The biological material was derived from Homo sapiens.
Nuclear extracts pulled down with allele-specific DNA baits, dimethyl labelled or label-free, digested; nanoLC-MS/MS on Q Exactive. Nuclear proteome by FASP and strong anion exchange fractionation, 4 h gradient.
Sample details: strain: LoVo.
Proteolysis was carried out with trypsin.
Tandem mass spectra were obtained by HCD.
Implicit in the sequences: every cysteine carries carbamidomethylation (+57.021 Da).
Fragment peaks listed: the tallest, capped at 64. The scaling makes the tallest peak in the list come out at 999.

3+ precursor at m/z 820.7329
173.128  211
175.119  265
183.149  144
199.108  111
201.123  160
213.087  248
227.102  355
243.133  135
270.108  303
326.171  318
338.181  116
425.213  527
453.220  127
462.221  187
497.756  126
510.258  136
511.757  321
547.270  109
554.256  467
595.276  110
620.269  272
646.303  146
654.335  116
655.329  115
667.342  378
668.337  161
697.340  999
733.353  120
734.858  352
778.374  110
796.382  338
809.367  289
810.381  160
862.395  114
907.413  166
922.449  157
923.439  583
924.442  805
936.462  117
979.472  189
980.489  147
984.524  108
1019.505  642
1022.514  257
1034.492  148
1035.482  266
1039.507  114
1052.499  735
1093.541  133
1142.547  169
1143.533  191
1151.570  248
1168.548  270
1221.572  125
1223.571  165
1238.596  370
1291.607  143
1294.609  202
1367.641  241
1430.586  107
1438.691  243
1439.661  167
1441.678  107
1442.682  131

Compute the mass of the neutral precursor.
2459.177 Da, the result of (m/z minus 1.00728) times 3.

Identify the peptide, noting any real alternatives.
[Carbamyl]-HKGSPFPEVAESVQQELESYR
Probability: 0.98

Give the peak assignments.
{"y1": 175.119, "internal-PE-28": 199.108, "internal-PE": 227.102, "internal-EL": 243.133, "internal-PEV": 326.171, "y2": 338.181, "y3": 425.213, "b4": 453.220, "b8^2": 462.221, "b9^2": 511.757, "b10^2": 547.270, "y4": 554.256, "b12-18^2": 646.303, "y5": 667.342, "b6": 697.340, "y6-18": 778.374, "y6": 796.382, "y7-17": 907.413, "b8": 923.439, "y7": 924.442, "y8-18": 1034.492, "y8-17": 1035.482, "y8": 1052.499, "b10": 1093.541, "b20^2": 1143.533, "y9": 1151.570, "y10-17": 1221.572, "y10": 1238.596, "b12-18": 1291.607, "y11": 1367.641}

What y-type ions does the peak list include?
y1, y2, y3, y4, y5, y6, y7, y8, y9, y10 and y11.

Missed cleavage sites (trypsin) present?
1, namely after K2.

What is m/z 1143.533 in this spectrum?
You are looking at b20^2 at m/z 1143.533, which corresponds to the first 20 residues (HKGSPFPEVAESVQQELESY), charge 2+.